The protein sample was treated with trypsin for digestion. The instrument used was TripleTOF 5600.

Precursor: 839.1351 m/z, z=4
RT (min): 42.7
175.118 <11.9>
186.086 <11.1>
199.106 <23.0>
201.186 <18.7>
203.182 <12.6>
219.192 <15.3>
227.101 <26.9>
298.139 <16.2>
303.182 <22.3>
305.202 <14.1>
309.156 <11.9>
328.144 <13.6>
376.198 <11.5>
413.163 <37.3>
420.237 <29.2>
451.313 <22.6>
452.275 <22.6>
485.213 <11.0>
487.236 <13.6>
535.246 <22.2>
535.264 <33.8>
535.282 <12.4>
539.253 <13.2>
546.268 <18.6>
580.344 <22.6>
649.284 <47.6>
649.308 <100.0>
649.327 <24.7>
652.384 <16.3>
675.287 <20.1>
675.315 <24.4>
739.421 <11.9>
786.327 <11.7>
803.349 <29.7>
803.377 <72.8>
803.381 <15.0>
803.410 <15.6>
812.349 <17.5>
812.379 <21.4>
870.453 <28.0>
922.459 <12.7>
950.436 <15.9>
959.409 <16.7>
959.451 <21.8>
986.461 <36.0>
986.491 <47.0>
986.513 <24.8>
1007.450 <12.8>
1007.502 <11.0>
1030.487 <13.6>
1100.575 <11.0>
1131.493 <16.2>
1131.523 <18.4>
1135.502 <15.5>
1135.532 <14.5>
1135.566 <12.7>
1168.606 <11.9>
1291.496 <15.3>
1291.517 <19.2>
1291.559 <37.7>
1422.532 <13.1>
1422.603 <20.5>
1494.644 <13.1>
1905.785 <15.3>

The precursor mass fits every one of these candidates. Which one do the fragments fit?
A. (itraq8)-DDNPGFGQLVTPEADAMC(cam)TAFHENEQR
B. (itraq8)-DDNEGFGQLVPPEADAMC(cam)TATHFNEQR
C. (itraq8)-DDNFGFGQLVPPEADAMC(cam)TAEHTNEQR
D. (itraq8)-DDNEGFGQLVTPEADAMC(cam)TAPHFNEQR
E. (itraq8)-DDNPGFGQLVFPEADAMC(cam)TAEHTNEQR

(itraq8)-DDNPGFGQLVTPEADAMC(cam)TAFHENEQR, labeled A. b and y ion matches: 17 for A, 6 for B, 6 for C, 6 for D and 9 for E.

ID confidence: firm, 99%
Fragment matches:
  175.118 y(1)
  303.182 y(2)
  546.268 y(4)
  675.315 y(5)
  812.379 y(6)
  959.451 y(7)
  1030.487 y(8)
  1131.523 y(9)
  1291.559 y(10)
  1422.603 y(11)
  1905.785 y(16)
  420.237 b(1)
  535.264 b(2)
  649.308 b(3)
  803.381 b(5)
  950.436 b(6)
  1135.532 b(8)
  922.459 a(6)
  298.139 internal PEA
  485.213 internal AFHE
  487.236 internal PGFGQ